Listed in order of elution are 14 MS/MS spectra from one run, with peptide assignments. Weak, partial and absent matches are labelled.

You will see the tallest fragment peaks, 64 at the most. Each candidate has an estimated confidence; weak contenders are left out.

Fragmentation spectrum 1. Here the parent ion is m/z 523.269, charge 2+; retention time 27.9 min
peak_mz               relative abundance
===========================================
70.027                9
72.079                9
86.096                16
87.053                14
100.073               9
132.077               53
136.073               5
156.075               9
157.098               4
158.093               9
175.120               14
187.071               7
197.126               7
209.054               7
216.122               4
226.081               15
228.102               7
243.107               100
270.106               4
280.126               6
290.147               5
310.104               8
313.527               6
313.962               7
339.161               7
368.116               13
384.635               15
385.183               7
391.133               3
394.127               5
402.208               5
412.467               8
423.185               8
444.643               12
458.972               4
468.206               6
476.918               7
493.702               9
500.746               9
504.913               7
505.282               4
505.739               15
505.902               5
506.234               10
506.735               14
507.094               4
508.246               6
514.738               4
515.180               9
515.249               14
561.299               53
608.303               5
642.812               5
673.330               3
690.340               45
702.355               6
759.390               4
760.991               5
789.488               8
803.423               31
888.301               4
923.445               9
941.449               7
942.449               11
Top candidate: NQIEGTLDR
Probability correct: 99%
Alternatives: none in contention
Chemical formula: C42H72N14O17
Calculated monoisotopic mass: 1044.5200 Da
Peak assignments: 243.11 -> b2; 561.30 -> y5; 690.34 -> y6; 803.42 -> y7; 86.10 -> imm(L/I); 226.08 -> b2-NH3; 175.12 -> y1; 158.09 -> y1-NH3; 187.07 -> EG internal; 339.16 -> b3-NH3; 468.21 -> b4-NH3; 290.15 -> y2

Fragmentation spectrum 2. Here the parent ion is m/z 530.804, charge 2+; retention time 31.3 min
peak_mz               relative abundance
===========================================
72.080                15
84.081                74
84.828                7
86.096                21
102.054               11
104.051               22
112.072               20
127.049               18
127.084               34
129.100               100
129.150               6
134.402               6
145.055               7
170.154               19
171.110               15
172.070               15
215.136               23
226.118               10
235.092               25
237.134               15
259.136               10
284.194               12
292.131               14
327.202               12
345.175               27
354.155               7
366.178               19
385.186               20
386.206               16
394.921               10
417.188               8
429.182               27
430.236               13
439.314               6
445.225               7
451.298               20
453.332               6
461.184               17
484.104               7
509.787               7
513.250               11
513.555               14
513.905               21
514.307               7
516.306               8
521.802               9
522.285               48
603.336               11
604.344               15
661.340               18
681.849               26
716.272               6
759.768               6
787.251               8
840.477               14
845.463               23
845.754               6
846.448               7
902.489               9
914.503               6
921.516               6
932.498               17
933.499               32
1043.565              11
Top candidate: KSEISIVER
Probability correct: 99%
Alternatives: none in contention
Chemical formula: C45H81N13O16
Calculated monoisotopic mass: 1059.5924 Da
Peak assignments: 84.08 -> imm(K-NH3); 522.29 -> prec-NH3++; 345.18 -> b3; 845.46 -> y7; 86.10 -> imm(L/I); 932.50 -> y8; 386.21 -> y3-NH3; 72.08 -> imm(V); 603.34 -> y5; 102.05 -> imm(E); 521.80 -> prec-H2O++; 516.31 -> y4; 914.50 -> y8-H2O

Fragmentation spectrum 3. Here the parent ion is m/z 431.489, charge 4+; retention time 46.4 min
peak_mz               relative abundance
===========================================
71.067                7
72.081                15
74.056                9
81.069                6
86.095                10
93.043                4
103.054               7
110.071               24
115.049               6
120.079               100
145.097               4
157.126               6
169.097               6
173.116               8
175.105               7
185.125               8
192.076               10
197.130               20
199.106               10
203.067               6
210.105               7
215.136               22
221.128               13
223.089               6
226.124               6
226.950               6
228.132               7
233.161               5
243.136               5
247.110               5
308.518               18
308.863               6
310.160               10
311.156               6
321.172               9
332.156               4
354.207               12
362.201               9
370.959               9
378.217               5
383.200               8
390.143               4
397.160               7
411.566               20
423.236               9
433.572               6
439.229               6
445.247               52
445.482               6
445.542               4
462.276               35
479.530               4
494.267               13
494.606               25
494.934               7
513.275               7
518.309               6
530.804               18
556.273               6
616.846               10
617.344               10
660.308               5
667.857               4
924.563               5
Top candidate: ELFTTAHPEAVRPVR
Probability correct: 85%
Alternatives: none in contention
Chemical formula: C77H123N23O22
Calculated monoisotopic mass: 1721.9213 Da
Peak assignments: 120.08 -> imm(F); 445.25 -> y12+++; 462.28 -> y8++; 110.07 -> imm(H); 215.14 -> a2; 411.57 -> y11+++; 197.13 -> PV internal; 530.80 -> y9++; 308.52 -> y8+++; 72.08 -> imm(V); 494.27 -> y13+++; 354.21 -> y9+++; 86.10 -> imm(L/I); 617.34 -> y11++ isotope; 616.85 -> y11++; 362.20 -> a3; 243.14 -> b2

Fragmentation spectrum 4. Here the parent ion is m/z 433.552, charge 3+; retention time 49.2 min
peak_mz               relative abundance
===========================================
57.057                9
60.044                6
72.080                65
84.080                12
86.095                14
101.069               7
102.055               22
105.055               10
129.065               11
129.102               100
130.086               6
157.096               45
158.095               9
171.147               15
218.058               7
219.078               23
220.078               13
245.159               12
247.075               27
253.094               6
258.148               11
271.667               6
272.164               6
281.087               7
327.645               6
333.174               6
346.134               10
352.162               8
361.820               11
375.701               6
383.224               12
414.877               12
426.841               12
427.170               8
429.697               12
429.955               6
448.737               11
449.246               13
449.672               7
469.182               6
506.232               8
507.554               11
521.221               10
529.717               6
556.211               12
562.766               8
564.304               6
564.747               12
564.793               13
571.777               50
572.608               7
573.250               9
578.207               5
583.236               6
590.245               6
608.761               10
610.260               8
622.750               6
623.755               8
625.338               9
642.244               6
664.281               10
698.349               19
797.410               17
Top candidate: GVDMVVDHIGEK
Probability correct: 90%
Alternatives: none in contention
Chemical formula: C55H91N15O19S
Calculated monoisotopic mass: 1297.6336 Da
Peak assignments: 129.10 -> a2; 72.08 -> imm(V); 571.78 -> y10++; 157.10 -> b2; 247.08 -> DM internal; 219.08 -> DM-CO internal; 102.06 -> imm(E); 698.35 -> y6; 797.41 -> y7; 86.10 -> imm(L/I); 84.08 -> imm(K-NH3); 258.15 -> y2-H2O; 448.74 -> y8++; 562.77 -> y10-H2O++; 352.16 -> VDH internal; 130.09 -> y1-NH3; 253.09 -> DH internal; 333.17 -> y3

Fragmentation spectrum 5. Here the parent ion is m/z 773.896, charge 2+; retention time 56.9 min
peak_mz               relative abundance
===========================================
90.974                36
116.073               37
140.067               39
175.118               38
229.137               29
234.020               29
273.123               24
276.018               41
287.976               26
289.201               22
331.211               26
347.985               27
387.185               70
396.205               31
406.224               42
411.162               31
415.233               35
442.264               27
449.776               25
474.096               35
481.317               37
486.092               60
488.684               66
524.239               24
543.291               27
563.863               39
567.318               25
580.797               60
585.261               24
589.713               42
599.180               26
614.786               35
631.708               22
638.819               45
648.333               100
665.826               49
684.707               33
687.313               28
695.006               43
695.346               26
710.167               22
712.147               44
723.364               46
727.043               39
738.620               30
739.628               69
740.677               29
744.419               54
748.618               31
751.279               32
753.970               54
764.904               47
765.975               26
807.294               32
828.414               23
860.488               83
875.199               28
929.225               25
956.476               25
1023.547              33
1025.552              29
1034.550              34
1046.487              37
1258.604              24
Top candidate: TGLDHYLVGSVTER
Probability correct: 99%
Alternatives: none in contention
Chemical formula: C67H107N19O23
Calculated monoisotopic mass: 1545.7787 Da
Peak assignments: 648.33 -> y6; 860.49 -> y8; 387.19 -> b4; 580.80 -> y10++; 764.90 -> prec-H2O++; 723.36 -> y13++; 175.12 -> y1; 1023.55 -> y9; 687.31 -> b6; 956.48 -> b9; 524.24 -> b5; 1258.60 -> y11-NH3

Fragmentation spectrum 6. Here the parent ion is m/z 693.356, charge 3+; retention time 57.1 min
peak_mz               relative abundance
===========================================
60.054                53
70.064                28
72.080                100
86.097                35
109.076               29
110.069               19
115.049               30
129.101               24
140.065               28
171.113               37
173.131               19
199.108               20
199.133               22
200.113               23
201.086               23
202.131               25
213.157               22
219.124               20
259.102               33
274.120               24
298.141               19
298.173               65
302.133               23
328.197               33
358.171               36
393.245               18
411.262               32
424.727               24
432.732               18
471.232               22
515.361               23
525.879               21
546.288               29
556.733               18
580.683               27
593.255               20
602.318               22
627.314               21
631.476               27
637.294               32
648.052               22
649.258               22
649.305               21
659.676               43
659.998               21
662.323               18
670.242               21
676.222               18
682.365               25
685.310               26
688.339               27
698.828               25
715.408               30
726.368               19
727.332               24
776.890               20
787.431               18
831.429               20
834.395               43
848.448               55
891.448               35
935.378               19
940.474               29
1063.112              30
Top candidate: TPVLDVGC[+57.0215]GAGQHALAVQER
Probability correct: 90%
Alternatives: none in contention
Chemical formula: C87H144N28O29S
Calculated monoisotopic mass: 2077.0375 Da
Peak assignments: 72.08 -> imm(V); 298.17 -> b3; 834.40 -> y16++; 171.11 -> a2; 86.10 -> imm(L/I); 411.26 -> b4; 715.41 -> y6; 546.29 -> y10-NH3++; 940.47 -> y18++; 70.06 -> imm(P); 682.37 -> b7; 698.83 -> y13++; 602.32 -> y5; 627.31 -> y18+++; 199.11 -> b2; 776.89 -> y15++; 110.07 -> imm(H); 393.25 -> b4-H2O

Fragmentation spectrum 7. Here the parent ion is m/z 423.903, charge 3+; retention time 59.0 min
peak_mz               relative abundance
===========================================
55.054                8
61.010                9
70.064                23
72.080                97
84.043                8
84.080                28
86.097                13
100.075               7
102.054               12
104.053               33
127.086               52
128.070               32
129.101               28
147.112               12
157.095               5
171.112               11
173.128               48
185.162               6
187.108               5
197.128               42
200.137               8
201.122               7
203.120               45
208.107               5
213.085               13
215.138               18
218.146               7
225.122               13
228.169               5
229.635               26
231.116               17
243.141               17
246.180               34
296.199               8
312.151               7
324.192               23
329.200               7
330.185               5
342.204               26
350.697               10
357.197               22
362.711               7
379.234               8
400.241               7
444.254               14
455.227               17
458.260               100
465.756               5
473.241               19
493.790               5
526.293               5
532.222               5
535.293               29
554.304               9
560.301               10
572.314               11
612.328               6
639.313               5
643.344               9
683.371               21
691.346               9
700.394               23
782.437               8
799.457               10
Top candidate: TVPTFHLAVER
Probability correct: 60%
Alternatives: none in contention
Peak assignments: 72.08 -> imm(V); 173.13 -> a2; 535.29 -> y9++; 70.06 -> imm(P); 357.20 -> y9+++; 86.10 -> imm(L/I); 102.05 -> imm(E); 84.04 -> imm(E-H2O); 201.12 -> b2; 362.71 -> y6++; 526.29 -> y9-H2O++

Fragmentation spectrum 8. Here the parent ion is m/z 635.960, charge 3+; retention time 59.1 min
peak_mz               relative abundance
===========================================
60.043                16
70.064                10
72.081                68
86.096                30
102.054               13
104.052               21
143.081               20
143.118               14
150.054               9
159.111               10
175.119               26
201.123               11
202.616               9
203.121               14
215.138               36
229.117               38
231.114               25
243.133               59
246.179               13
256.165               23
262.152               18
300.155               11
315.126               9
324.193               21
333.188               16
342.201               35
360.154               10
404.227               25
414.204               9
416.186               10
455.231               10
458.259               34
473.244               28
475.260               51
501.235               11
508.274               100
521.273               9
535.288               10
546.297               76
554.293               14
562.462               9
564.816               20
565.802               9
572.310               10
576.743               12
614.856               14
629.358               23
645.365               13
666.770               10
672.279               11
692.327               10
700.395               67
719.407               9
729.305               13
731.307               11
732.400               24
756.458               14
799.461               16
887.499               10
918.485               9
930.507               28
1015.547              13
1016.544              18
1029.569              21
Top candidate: DLANDAELDGC[+57.0215]SVAAAASR
Probability correct: 99%
Alternatives: none in contention
Chemical formula: C75H124N24O32S
Calculated monoisotopic mass: 1904.8534 Da
Peak assignments: 546.30 -> y6; 72.08 -> imm(V); 475.26 -> y5; 229.12 -> b2; 86.10 -> imm(L/I); 175.12 -> y1; 404.23 -> y4; 732.40 -> y8; 262.15 -> y2; 60.04 -> imm(S); 333.19 -> y3; 645.37 -> y7; 102.05 -> imm(E); 729.31 -> b7; 300.16 -> b3; 201.12 -> a2; 202.62 -> y4++; 414.20 -> b4

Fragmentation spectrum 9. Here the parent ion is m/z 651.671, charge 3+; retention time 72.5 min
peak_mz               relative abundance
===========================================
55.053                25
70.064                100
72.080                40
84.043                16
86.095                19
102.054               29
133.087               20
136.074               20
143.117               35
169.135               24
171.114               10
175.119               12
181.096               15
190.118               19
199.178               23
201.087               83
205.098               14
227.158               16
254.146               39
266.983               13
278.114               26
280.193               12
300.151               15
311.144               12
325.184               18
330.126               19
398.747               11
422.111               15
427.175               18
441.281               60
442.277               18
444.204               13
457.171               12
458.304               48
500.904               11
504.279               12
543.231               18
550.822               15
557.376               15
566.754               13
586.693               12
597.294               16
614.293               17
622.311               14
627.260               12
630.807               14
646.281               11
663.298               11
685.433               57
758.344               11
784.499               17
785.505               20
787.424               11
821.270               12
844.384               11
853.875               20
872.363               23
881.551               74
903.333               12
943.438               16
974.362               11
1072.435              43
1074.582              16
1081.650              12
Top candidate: AVGDAEEAEAEPVGAVGLLR
Probability correct: 90%
Alternatives: none in contention
Chemical formula: C83H137N23O31
Calculated monoisotopic mass: 1951.9851 Da
Peak assignments: 70.06 -> imm(P); 201.09 -> AE internal; 881.55 -> y9; 441.28 -> y9++; 685.43 -> y7; 458.30 -> y4; 1072.44 -> b11; 72.08 -> imm(V); 143.12 -> a2; 102.05 -> imm(E); 872.36 -> b9; 86.10 -> imm(L/I); 330.13 -> AEE internal; 543.23 -> b6; 325.18 -> PVGA internal; 784.50 -> y8; 557.38 -> y5; 1081.65 -> y11; 175.12 -> y1; 171.11 -> b2

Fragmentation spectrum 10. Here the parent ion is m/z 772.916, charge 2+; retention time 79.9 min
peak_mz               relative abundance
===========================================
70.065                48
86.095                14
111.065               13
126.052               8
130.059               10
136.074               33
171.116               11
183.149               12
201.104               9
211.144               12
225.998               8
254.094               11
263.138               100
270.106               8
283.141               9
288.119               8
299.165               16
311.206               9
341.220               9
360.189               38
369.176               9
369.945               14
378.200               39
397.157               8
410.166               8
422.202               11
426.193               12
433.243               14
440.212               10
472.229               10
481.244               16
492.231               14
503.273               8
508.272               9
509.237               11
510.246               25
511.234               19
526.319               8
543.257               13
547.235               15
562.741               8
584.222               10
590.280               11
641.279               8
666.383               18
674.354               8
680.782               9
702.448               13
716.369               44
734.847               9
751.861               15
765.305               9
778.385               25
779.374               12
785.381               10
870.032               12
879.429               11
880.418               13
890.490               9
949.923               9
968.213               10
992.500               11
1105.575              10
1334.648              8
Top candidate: LPGDGLLTGAAAFEGR
Probability correct: 90%
Alternatives: none in contention
Chemical formula: C68H109N19O22
Calculated monoisotopic mass: 1543.7995 Da
Peak assignments: 70.07 -> imm(P); 716.37 -> y15++; 778.39 -> y8; 666.38 -> b7; 86.10 -> imm(L/I); 183.15 -> a2; 211.14 -> b2; 992.50 -> y10; 879.43 -> y9; 422.20 -> b5-H2O; 440.21 -> b5; 1334.65 -> y14; 270.11 -> PGD internal

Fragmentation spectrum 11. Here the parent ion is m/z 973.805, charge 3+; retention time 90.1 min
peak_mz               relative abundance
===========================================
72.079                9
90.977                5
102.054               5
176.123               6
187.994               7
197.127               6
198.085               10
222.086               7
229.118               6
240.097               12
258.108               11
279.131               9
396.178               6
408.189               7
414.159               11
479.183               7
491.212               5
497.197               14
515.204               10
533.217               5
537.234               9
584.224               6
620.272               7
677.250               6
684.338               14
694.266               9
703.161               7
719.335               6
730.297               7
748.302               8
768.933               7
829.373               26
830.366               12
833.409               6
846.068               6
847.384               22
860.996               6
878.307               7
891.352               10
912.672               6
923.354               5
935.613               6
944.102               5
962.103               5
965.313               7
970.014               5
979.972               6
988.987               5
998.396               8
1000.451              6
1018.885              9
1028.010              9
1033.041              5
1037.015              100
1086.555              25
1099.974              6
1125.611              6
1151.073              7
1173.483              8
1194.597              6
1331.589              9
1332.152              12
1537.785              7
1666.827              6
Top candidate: EQSSTSQVPFYEPVESVEVLGEHSVR
Probability correct: 60%
Alternatives: none in contention
Peak assignments: 1037.02 -> y18++; 829.37 -> b8-H2O; 1086.56 -> y19++; 847.38 -> b8; 684.34 -> y6; 240.10 -> b2-H2O; 830.37 -> b8-NH3; 414.16 -> b4-H2O; 258.11 -> b2; 515.20 -> b5-H2O; 1028.01 -> y18-H2O++; 72.08 -> imm(V); 537.23 -> PFYE internal; 748.30 -> b7; 730.30 -> b7-H2O; 408.19 -> PFY internal; 1194.60 -> y11-NH3; 197.13 -> VP internal; 229.12 -> VE internal; 979.97 -> y17-NH3++; 102.05 -> a1; 533.22 -> b5

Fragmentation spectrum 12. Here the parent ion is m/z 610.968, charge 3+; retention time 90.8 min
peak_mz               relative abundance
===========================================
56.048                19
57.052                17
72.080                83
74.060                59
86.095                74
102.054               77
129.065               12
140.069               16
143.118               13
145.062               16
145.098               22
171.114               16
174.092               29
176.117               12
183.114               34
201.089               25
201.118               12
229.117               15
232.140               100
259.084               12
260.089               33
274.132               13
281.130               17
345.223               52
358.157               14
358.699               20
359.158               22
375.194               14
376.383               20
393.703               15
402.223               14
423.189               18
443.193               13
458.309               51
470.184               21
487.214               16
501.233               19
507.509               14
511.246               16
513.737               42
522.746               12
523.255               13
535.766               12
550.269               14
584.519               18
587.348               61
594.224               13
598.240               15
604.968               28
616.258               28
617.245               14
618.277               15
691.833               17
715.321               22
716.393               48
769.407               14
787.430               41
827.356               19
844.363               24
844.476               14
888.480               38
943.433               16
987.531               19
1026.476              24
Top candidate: SGDVQEVEVTAEELIGR
Probability correct: 90%
Alternatives: none in contention
Chemical formula: C76H127N21O31
Calculated monoisotopic mass: 1829.9007 Da
Peak assignments: 232.14 -> y2; 72.08 -> imm(V); 102.05 -> imm(E); 86.10 -> imm(L/I); 587.35 -> y5; 74.06 -> imm(T); 345.22 -> y3; 458.31 -> y4; 716.39 -> y6; 787.43 -> y7; 888.48 -> y8; 260.09 -> b3; 604.97 -> prec-H2O+++; 616.26 -> b6; 201.09 -> AE internal; 1026.48 -> b10-H2O; 844.36 -> b8; 715.32 -> b7; 359.16 -> b4; 470.18 -> b5-NH3; 358.70 -> y6++; 827.36 -> b8-NH3; 987.53 -> y9; 145.06 -> b2; 487.21 -> b5; 171.11 -> IG internal; 943.43 -> b9; 598.24 -> b6-H2O; 229.12 -> EV internal; 358.16 -> EVE internal; 769.41 -> y7-H2O; 143.12 -> IG-CO internal

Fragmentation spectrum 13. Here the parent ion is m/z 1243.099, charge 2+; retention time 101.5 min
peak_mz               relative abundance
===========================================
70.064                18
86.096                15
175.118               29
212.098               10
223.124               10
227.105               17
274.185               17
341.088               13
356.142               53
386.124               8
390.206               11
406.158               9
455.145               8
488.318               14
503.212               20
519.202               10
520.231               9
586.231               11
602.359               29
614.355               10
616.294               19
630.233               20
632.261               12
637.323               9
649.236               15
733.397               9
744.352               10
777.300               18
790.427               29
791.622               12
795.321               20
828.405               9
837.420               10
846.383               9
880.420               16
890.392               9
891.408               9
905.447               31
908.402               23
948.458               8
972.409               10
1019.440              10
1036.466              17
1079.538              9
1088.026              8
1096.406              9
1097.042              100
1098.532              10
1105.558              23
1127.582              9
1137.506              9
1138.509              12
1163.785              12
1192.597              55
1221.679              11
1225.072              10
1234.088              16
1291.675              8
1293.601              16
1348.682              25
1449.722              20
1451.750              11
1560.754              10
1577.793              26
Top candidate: EYPEEFIQTGVSSIDGMNTLVR
Probability correct: 99%
Alternatives: none in contention
Chemical formula: C108H169N27O38S
Calculated monoisotopic mass: 2484.1843 Da
Peak assignments: 1097.04 -> y20++; 1192.60 -> y11; 356.14 -> PEE internal; 905.45 -> y8; 602.36 -> y5; 175.12 -> y1; 790.43 -> y7; 1577.79 -> y15; 1348.68 -> y13; 908.40 -> b7; 1105.56 -> y10; 503.21 -> PEEF internal; 1449.72 -> y14; 795.32 -> b6; 630.23 -> b5-H2O; 616.29 -> PEEFI internal; 777.30 -> b6-H2O; 70.06 -> imm(P); 274.19 -> y2; 1036.47 -> b8; 1234.09 -> prec-H2O++; 1293.60 -> b11; 86.10 -> imm(L/I); 488.32 -> y4; 1138.51 -> b9 isotope; 744.35 -> PEEFIQ internal; 837.42 -> y16-NH3++; 1019.44 -> b8-NH3; 1560.75 -> y15-NH3; 519.20 -> b4; 1137.51 -> b9; 733.40 -> y6; 406.16 -> EEF internal; 637.32 -> y12-H2O++; 890.39 -> b7-H2O; 1291.68 -> y12; 1088.03 -> y20-H2O++

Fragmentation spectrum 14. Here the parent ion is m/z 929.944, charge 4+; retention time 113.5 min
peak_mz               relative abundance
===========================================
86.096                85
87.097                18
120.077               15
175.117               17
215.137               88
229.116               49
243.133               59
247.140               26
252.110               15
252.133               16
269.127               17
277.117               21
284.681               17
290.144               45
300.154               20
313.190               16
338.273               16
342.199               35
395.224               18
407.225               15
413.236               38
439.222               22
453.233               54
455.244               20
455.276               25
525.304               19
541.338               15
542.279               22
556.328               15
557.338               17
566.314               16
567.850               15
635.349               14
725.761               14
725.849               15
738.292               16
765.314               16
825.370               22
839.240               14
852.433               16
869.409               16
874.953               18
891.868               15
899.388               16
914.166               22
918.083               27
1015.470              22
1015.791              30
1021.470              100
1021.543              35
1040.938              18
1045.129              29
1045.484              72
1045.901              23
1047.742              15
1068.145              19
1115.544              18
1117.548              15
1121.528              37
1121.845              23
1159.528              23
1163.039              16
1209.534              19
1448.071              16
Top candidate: ELLDLAPTITSFHLSDSIDPEFEGTHLFEGDDR
Probability correct: 60%
Alternatives: none in contention
Peak assignments: 1021.47 -> y27+++; 215.14 -> a2; 86.10 -> imm(L/I); 243.13 -> b2; 453.23 -> b4-H2O; 290.14 -> y2; 413.24 -> LDLA internal; 342.20 -> LLD internal; 1045.13 -> y28+++; 300.15 -> DLA internal; 175.12 -> y1; 566.31 -> b5-H2O; 738.29 -> y6; 869.41 -> y31++++; 120.08 -> imm(F)

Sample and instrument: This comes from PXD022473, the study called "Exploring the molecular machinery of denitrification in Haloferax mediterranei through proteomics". Organism(s): Haloferax mediterranei ATCC 33500. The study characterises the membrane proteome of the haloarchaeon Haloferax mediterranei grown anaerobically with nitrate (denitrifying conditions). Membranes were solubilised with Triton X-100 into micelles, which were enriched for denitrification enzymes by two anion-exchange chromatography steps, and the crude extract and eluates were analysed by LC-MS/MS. Experimental condition: strain: R-4 (ATCC 33500); material: membrane fraction (detergent micelles); genotype: wild type; treatment: anaerobic with 50 mM nitrate (denitrifying); time: 6 days anaerobic incubation; medium: 20% salt water with 0.5% yeast extract; extract: Triton X-100 solubilised membrane proteins; method: reversed-phase peptide LC, positive ESI QTOF, Auto MS/MS. Peptides were generated by digestion with trypsin. MS2 fragmentation method: CID.